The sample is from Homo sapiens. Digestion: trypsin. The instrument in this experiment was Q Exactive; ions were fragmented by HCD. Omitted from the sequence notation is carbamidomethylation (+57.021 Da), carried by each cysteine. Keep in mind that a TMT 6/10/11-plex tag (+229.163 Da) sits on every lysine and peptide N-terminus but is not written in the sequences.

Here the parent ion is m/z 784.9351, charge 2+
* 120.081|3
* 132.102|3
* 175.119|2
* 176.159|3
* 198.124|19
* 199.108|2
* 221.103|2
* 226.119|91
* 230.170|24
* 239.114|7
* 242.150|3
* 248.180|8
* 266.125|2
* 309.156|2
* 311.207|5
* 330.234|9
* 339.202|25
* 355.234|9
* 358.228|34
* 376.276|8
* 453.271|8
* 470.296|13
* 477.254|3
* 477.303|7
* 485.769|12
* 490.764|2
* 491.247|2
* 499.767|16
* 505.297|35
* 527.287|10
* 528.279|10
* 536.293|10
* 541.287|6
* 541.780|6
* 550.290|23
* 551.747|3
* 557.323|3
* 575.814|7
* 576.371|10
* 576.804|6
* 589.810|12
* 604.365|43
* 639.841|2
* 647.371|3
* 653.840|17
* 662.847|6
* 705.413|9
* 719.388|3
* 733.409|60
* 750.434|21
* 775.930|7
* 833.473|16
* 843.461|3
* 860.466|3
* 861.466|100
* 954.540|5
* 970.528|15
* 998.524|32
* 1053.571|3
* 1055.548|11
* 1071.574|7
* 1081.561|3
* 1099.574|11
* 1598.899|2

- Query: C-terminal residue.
  Leucine or isoleucine, L/I.

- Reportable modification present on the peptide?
  Negative.

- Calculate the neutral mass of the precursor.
  1567.856 Da, which is the difference m/z − 1.00728 multiplied by 2.

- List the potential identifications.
  QFVEQHTPQLL [secure, 99%]

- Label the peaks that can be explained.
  {"861.466": "b5", "226.119": "internal PQ", "733.409": "b4", "604.365": "b3", "505.297": "b2", "358.228": "b1", "998.524": "b6", "339.202": "internal PQL", "230.170": "cleaved tag", "550.290": "b7²⁺", "198.124": "internal PQ-CO", "653.840": "b9-H2O²⁺", "833.473": "a5", "499.767": "b6²⁺", "970.528": "a6", "470.296": "y4", "589.810": "b8-H2O²⁺", "1099.574": "b7", "576.371": "a3", "355.234": "y3-H2O", "330.234": "a1", "705.413": "a4", "453.271": "y4-NH3", "1071.574": "a7", "775.930": "p-H2O²⁺", "477.303": "a2", "239.114": "internal HT", "541.287": "b7-H2O²⁺", "662.847": "b9²⁺", "541.780": "b7-NH3²⁺", "1081.561": "b7-H2O", "132.102": "y1", "719.388": "b10²⁺", "843.461": "b5-H2O", "242.150": "internal QL", "120.081": "imm. F", "199.108": "internal TP", "490.764": "b6-H2O²⁺", "221.103": "internal HT-H2O", "266.125": "internal QH"}